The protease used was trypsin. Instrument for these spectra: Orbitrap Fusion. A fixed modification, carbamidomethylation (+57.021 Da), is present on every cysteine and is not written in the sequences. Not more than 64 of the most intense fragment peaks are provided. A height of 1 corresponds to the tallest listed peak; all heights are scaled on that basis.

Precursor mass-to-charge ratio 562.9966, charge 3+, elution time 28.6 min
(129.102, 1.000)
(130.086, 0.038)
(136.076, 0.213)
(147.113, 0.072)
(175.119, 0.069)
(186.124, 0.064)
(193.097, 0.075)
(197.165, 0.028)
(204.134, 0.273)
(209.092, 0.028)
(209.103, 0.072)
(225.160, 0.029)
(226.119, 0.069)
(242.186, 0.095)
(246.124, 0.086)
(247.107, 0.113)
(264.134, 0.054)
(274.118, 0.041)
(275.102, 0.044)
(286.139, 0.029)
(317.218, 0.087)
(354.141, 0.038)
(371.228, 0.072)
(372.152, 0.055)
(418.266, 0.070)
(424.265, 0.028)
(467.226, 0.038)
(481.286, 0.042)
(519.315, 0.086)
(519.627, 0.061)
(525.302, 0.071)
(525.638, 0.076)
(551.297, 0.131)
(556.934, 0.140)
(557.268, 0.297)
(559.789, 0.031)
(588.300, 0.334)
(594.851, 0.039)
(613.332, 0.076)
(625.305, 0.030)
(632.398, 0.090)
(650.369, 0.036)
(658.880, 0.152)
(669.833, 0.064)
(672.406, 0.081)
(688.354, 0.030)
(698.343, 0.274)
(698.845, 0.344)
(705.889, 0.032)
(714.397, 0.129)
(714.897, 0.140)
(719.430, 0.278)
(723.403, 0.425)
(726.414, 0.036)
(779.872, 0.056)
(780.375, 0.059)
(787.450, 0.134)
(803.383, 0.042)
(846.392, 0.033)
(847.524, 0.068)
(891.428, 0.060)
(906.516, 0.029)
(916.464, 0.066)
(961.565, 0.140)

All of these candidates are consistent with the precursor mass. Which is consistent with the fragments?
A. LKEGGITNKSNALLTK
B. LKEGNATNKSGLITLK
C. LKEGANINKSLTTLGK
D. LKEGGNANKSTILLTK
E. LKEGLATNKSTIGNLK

It's C: LKEGANINKSLTTLGK.

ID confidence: high, 99%
Peak assignments: {"147.113": "y1", "204.134": "y2", "317.218": "y3", "418.266": "y4", "519.315": "y5", "632.398": "y6", "719.430": "y7", "847.524": "y8", "424.265": "y8²⁺", "961.565": "y9", "481.286": "y9²⁺", "594.851": "y11²⁺", "658.880": "y13²⁺", "723.403": "y14²⁺", "787.450": "y15²⁺", "525.302": "y15³⁺", "242.186": "b2", "371.228": "b3", "613.332": "b6", "726.414": "b7", "129.102": "y1-H2O", "130.086": "y1-NH3", "186.124": "y2-H2O", "650.369": "y13-NH3²⁺", "714.397": "y14-H2O²⁺", "225.160": "b2-NH3", "372.152": "internal-EGAN", "525.638": "y15³⁺ iso1", "714.897": "y14-H2O²⁺ iso1"}